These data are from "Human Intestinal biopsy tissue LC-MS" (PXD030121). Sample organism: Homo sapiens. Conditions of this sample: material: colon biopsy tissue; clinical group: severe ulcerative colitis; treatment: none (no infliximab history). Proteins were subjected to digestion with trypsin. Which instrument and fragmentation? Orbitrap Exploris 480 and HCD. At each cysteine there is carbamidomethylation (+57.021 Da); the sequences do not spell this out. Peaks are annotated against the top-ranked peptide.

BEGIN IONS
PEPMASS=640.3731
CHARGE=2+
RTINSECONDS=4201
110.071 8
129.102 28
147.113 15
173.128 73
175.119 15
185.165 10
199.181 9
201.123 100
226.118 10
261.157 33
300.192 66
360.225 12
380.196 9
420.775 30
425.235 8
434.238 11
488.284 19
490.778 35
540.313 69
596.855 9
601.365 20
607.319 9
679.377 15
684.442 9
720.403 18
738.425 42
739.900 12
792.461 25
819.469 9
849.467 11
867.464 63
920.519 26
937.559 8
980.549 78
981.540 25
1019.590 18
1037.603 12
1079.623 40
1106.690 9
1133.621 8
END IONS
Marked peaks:
110.071  imm. H
129.102  y1-H2O
147.113  y1
173.128  a2
201.123  b2
261.157  y2
300.192  b3
360.225  y3
425.235  y7-H2O^2+
434.238  y7^2+
488.284  y4
490.778  y8^2+
540.313  y9^2+
596.855  y10^2+
601.365  y5
679.377  b6
738.425  y6
792.461  b7
849.467  y7-H2O
867.464  y7
920.519  b8
980.549  y8
1019.590  b9
1079.623  y9
1133.621  b10
Matches: {"SLVIEHIQVNK": "99%"}
Error: +1.6 ppm
Share of listed intensity explained: 81%
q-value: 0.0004
Source protein: Large ribosomal subunit protein uL22 (RPL17, P18621)
Taxon: Homo sapiens